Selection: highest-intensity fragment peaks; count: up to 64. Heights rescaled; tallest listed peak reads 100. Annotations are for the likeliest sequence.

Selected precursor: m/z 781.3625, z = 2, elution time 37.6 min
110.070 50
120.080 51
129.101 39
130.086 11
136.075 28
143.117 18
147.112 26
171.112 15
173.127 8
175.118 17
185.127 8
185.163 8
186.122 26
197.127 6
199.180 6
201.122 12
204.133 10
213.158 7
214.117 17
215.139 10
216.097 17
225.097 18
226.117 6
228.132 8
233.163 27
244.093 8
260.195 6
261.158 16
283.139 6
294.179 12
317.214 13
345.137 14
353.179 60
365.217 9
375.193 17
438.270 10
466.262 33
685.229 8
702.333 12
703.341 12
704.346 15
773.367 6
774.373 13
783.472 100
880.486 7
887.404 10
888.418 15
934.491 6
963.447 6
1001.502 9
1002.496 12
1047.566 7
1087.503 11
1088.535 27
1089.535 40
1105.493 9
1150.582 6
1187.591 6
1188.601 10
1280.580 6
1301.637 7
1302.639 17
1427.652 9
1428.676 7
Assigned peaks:
m/z 147.112: y1 +K
m/z 365.217: y3 +FA
m/z 216.097: b2 +TN
m/z 345.137: b3 +E
m/z 129.101: y1-H2O
m/z 130.086: y1-NH3
m/z 201.122: y2-NH3
m/z 120.080: immonium F
m/z 136.075: immonium Y
Candidate sequences:
* TNEIFEANYDFAK, probability 90%
Modifications: none
Formula: C71H100N16O24
Order not fixed by the main ion series: T1-N2, I4-D10, F11-A12

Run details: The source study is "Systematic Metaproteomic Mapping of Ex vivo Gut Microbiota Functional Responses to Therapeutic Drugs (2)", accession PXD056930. Sample conditions: organism: human gut metagenome; material: feces (ex vivo cultured gut microbiota). Cleaved with trypsin. Which instrument and fragmentation? Orbitrap Exploris 480 and HCD.